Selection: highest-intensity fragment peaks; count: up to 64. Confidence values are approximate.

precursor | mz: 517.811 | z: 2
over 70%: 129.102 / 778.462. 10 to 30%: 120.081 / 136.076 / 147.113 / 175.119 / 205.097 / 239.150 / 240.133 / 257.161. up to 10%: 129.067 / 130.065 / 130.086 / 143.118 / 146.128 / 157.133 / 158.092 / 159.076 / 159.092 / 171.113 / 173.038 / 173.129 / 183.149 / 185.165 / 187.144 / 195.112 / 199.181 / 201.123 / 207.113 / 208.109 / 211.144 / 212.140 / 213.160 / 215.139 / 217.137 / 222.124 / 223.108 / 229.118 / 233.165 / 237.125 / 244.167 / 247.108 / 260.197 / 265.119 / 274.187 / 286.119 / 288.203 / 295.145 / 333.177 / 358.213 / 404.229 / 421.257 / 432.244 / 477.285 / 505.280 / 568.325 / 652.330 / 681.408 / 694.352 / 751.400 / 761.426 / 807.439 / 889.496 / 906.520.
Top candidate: KQPLFFVR
Reliability: firm
Molecular formula: C51H79N13O10; Theoretical neutral mass: 1033.6073 Da; Intensity explained: 40%; Cleavages seen: 7 of 7; Protein: Chloride channel accessory 2 (CLCA2, A0A8V0ZUE2); Species: Gallus gallus
Assignments: 120.081 -> F immonium, 158.092 -> y1-NH3, 175.119 -> y1, 239.150 -> b2-H2O, 240.133 -> b2-NH3, 257.161 -> b2, 274.187 -> y2, 358.213 -> PLF internal, 404.229 -> y3-NH3, 421.257 -> y3, 505.280 -> PLFF internal, 568.325 -> y4, 681.408 -> y5, 778.462 -> y6, 889.496 -> y7-NH3, 906.520 -> y7

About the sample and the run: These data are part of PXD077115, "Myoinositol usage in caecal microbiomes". The sample derives from Gallus gallus. Recorded for this sample: material: enrichment culture cell pellet from caecal digesta; treatment: 13C-labelled myo-inositol, 1 mM; dose: 1 mM; time: 8 hour incubation; medium: anaerobic minimal medium, 39 °C. Digestion of the proteins employed trypsin. Which instrument and fragmentation? Q Exactive HF and HCD.